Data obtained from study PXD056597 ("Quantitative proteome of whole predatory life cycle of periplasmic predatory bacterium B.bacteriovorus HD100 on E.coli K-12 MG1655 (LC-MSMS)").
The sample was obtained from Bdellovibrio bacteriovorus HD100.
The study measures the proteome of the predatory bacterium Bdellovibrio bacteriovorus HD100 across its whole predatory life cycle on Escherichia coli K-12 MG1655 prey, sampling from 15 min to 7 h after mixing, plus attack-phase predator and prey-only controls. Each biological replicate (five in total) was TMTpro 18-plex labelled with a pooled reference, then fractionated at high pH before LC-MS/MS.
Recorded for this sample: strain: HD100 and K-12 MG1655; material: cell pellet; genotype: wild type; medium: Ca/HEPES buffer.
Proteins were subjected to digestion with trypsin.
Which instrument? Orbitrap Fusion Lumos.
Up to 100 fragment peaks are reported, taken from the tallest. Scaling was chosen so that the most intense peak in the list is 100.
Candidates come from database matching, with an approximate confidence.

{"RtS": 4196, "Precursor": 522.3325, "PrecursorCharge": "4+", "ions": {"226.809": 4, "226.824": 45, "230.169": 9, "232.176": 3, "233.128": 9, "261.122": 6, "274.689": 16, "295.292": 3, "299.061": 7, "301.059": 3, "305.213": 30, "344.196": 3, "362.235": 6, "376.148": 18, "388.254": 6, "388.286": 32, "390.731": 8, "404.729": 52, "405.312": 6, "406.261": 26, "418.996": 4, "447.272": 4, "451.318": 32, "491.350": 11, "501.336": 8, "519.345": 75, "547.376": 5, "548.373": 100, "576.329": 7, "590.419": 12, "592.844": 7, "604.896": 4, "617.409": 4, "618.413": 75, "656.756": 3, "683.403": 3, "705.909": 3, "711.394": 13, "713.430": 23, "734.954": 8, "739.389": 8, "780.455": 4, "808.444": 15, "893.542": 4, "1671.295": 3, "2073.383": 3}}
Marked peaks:
mz,ion
233.128,internal-PY-28
261.122,internal-PY
274.689,y2^2+
305.213,intact tag
376.148,internal-PYD
406.261,b1
451.318,y1
491.350,a2
501.336,b2-18
519.345,b2
547.376,y4^2+
548.373,y2
590.419,a3
604.896,y5^2+
618.413,b3
711.394,internal-YDK(+304.21)
713.430,b7^2+
734.954,y7^2+
Proposed peptide: (+304.21)-TLVPYDK(+304.21)IPK(+304.21)
Confidence in the match: 99%
Also possible: none
Chemical formula: C80[13C]21H167N15[15N]6O24 | Mass error: -0.5 ppm | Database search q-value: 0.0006 | Species: Bdellovibrio bacteriovorus | Precursor neutral mass: 2085.301 Da | Order not shown by the fragments: P4-Y5